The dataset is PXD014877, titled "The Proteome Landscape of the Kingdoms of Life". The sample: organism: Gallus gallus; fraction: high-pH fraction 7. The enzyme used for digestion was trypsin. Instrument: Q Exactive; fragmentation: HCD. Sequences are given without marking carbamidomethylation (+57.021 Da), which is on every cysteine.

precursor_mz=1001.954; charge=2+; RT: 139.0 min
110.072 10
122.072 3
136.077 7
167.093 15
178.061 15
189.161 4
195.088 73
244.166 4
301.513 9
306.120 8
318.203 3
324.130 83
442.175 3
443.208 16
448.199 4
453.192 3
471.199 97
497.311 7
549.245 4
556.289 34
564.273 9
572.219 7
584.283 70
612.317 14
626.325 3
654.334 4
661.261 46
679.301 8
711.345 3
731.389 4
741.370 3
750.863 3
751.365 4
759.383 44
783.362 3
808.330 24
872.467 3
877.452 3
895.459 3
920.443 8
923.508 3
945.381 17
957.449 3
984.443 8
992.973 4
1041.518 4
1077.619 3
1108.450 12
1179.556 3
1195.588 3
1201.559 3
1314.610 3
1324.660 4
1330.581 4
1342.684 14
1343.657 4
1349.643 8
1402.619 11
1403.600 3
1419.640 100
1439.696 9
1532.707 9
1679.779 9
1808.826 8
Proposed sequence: GHEFIPTIYHFPANCEA
Match probability: 65%
Alternatives: GHEFIPTLYHFPANCEA [20%]
The sequence fits with Ile and with Leu.
Neutral mass: 2001.893 Da
Peaks accounted for under the best match: 110.072 [imm. H], 136.077 [imm. Y], 167.093 [a2], 195.088 [b2], 306.120 [b3-18], 324.130 [b3], 448.199 [int YHF], 453.192 [b4-18], 471.199 [b4], 556.289 [a5], 584.283 [b5], 612.317 [int PTIYH], 661.261 [y6], 711.345 [b12-18^2], 759.383 [int PTIYHF], 808.330 [y7], 877.452 [b8-18], 895.459 [b8], 945.381 [y8], 957.449 [b16^2], 1108.450 [y9], 1195.588 [b10], 1324.660 [b11-18], 1402.619 [y12-17], 1419.640 [y12], 1439.696 [b12], 1532.707 [y13], 1679.779 [y14], 1808.826 [y15]